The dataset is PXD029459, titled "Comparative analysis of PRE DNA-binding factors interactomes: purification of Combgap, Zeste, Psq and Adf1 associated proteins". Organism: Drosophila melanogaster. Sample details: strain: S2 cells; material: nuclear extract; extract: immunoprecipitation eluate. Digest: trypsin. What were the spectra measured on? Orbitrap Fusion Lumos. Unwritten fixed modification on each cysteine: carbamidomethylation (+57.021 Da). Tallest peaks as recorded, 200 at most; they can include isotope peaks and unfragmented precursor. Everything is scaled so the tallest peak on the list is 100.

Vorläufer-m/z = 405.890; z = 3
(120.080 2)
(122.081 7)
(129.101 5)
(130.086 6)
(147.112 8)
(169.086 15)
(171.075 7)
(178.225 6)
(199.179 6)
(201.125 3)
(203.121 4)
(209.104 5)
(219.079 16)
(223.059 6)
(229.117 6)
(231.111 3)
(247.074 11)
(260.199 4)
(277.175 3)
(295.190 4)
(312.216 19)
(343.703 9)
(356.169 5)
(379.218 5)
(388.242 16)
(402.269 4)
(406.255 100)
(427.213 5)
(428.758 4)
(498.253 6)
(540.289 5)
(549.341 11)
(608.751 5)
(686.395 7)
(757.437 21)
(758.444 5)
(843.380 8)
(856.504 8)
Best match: IDMVAHFAALK
How sure: 99%
Modified residues: none | Molecular formula: C56H90N14O14S | Share of listed intensity explained: 30% | Bond coverage: 8 of 10 | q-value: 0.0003 | Protein match: UDP-glucose 4-epimerase (Gale, Q9W0P5) | Position in protein: 83-93 | Taxon: Drosophila melanogaster | Order not shown by the fragments: I1-D2
Peak identities:
* 757.437 = y7
* 549.341 = y5
* 343.703 = y6(2+)
* 856.504 = y8
* 147.112 = y1
* 686.395 = y6
* 229.117 = b2
* 130.086 = y1-NH3
* 379.218 = y7(2+)
* 356.169 = int AHF
* 758.444 = y7 isotope
* 129.101 = y1-H2O
* 402.269 = y4
* 260.199 = y2
* 428.758 = y8(2+)
* 201.125 = a2
* 120.080 = Imm-F